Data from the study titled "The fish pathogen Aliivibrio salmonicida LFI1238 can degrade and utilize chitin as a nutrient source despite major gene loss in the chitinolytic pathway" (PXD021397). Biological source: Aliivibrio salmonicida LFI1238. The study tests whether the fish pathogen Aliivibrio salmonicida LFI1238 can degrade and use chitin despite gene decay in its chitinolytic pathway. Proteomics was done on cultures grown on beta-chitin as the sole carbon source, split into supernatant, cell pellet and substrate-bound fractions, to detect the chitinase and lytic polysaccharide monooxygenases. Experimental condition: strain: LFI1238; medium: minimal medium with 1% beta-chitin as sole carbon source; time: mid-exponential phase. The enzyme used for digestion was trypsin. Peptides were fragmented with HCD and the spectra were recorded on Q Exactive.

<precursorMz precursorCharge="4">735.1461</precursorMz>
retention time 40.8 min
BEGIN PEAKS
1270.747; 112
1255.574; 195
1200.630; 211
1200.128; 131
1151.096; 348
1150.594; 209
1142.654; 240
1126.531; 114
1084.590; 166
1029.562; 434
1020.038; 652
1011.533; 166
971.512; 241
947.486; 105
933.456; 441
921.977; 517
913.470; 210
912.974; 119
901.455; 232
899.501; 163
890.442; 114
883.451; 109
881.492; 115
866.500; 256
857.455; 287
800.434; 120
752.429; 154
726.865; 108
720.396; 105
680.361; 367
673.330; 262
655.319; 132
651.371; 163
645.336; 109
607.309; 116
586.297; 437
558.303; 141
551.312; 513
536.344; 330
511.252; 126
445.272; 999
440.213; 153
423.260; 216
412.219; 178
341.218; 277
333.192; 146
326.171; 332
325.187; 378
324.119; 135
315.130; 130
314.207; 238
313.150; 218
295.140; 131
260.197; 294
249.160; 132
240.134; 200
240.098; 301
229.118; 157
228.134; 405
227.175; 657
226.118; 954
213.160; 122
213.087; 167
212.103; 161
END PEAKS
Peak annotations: 227.175 b2, 1020.038 y17^2, 921.977 y15^2, 586.297 PQVGGF internal, 1029.562 y8, 325.187 PQV internal, 680.361 y17^3, 1151.096 y20^2+i, 326.171 PVE internal, 536.344 y4, 260.197 y2, 857.455 y14^2, 866.500 y7, 971.512 y16^2, 1142.654 y9, 314.207 b3, 313.150 SPQ internal, 423.260 y3, 1200.630 y21^2+i, 913.470 y15-NH3^2, 1150.594 y20^2, 412.219 SPQV internal, 651.371 y5, 899.501 b9, 752.429 b8, 440.213 PVEN internal, 295.140 SPQ-H2O internal, 1200.128 y21^2, 315.130 ENA internal, 511.252 PVENA internal, 800.434 y13^2, 912.974 y15-H2O^2, 881.492 b9-H2O, 1270.747 y10
Possible peptides: {"LLSPQVGGFPVENAEEKIYSKDLYIK": "very high"}
Modified residues: none
Chemical formula: C136H213N31O41
Calculated mass: 2936.5535 Da
Precursor error: +0.6 ppm
Explained intensity: 55%
Backbone bonds with an ion: 18 of 25
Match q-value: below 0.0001
Source protein: Oligopeptide transport system permease protein B (oppA, B6EH49)
Protein positions: 527-552
Organism: Aliivibrio salmonicida
Observed mass: 2936.555 Da
Order taken from the database: P4-Q5, A14-E16, S20-K21, I25-K26